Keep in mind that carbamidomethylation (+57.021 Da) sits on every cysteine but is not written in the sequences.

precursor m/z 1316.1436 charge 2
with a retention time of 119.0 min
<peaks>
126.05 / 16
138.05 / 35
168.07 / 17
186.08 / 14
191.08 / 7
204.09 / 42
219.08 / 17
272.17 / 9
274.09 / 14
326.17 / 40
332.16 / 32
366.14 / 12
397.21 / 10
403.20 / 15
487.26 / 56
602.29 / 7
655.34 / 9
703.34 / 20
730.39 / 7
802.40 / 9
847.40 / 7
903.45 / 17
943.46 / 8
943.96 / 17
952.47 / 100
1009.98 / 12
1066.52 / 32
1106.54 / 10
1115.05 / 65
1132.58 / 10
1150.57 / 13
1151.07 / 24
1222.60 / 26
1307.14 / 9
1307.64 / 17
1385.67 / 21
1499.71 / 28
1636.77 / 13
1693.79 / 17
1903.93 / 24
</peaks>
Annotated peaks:
191.08 a(2)
219.08 b(2)
272.17 y(2)
326.17 internal-PLD
332.16 b(3)
397.21 internal-APLD
403.20 b(4)
487.26 y(4)
602.29 y(5)
703.34 y(6)
802.40 y(7)
847.40 y(15)++
903.45 y(8)
943.46 y(17)-H2O++
943.96 y(17)-NH3++
952.47 y(17)++
1009.98 y(18)++
1066.52 y(9)
1106.54 y(20)-NH3++
1115.05 y(20)++
1132.58 b(11)
1150.57 y(21)++
1151.07 y(21)++ isotope
1222.60 y(11)
1307.14 parent-H2O++
1307.64 parent-NH3++
1385.67 y(12)
1499.71 y(13)
1636.77 y(14)
1693.79 y(15)
1903.93 y(17)
Candidates:
  SMLAPLDPLGHNYGVYTVTDQSPR - 99%
Molecular formula: C116H179N31O37S; Precursor mass error: -2.8 ppm; Share of listed intensity explained: 81%; Bond coverage: 17 of 23; Protein match: Cartilage intermediate layer protein 2 (CILP2, Q8IUL8); Peptide ends: one end was not made by the enzyme

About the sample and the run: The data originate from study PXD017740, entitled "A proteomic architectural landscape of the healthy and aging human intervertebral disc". Organism of origin: Homo sapiens. Experimental condition: material: intervertebral disc; extract: 4M guanidine hydrochloride extract, tryptic peptides; fraction: high pH reversed-phase fraction 2. Peptides were produced with trypsin as the protease. Data were collected with HCD fragmentation on Orbitrap Fusion Lumos.